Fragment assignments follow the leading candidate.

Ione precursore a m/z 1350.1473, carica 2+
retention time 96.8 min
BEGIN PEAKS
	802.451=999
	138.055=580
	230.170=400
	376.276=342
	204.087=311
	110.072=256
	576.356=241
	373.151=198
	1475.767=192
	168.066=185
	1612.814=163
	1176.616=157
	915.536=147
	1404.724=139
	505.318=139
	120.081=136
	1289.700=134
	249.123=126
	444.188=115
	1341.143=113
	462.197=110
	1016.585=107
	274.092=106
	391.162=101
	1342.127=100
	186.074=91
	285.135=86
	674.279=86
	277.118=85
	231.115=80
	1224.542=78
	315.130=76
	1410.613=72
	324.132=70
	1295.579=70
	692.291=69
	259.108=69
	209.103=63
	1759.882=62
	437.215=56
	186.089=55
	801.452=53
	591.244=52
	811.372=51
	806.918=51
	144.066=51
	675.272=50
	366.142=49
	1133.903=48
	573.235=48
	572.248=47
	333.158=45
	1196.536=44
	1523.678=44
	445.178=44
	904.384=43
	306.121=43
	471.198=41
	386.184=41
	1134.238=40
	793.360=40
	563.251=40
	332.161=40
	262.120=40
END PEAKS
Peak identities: 802.45 is y5, 230.17 is tag ion, 376.28 is y1, 110.07 is immonium H, 576.36 is y3, 373.15 is b3-H2O, 1475.77 is y11, 1612.81 is y12, 1176.62 is y8, 915.54 is y6, 1404.72 is y10, 505.32 is y2, 120.08 is immonium F, 1289.70 is y9, 249.12 is a2, 444.19 is b4-H2O, 1341.14 is prec-H2O^2, 462.20 is b4, 1016.59 is y7, 391.16 is b3, 285.14 is int(FH), 674.28 is b6-H2O, 277.12 is b2, 1224.54 is b10, 315.13 is int(NAE), 1410.61 is b12, 324.13 is int(HAD), 1295.58 is b11, 692.29 is b6, 259.11 is b2-H2O, 209.10 is int(HA), 1759.88 is y13, 437.22 is int(HADL), 186.09 is int(NA), 591.24 is b5, 806.92 is y12^2, 675.27 is b6-NH3, 573.24 is b5-H2O, 333.16 is int(FNA), 1196.54 is a10, 1523.68 is b13, 445.18 is b4-NH3, 471.20 is int(FHAD), 386.18 is int(TFH), 563.25 is a5, 262.12 is int(FN)
Ranking:
1) EFNAETFTFHADLC(+57.02)TLPEAEK(+229.16): 0.99
Modified residues: carbamidomethylation on C14 and a TMT 6/10/11-plex tag on K21
Elemental formula: C118[13C]4H180N27[15N]O39S
Precursor mass error: +0.5 ppm
Explained intensity: 75%
Backbone bonds with an ion: 17 of 20
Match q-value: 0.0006
Precursor neutral mass: 2698.280 Da
Order not fixed by the main ion series: E1-F2, F7-T8, P17-E18

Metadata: Organism of origin: Canis lupus familiaris. CSF proteins (35 µg) reduced, alkylated, acetone-precipitated, trypsin-digested, TMT sixplex labelled with pooled internal standard; nanoLC on 50 cm PepMap C18, 120 min gradient, Q Exactive Plus positive mode DDA Top8 with HCD. Conditions of this sample: material: cerebrospinal fluid. Proteins were subjected to digestion with trypsin. MS instrument: Q Exactive Plus.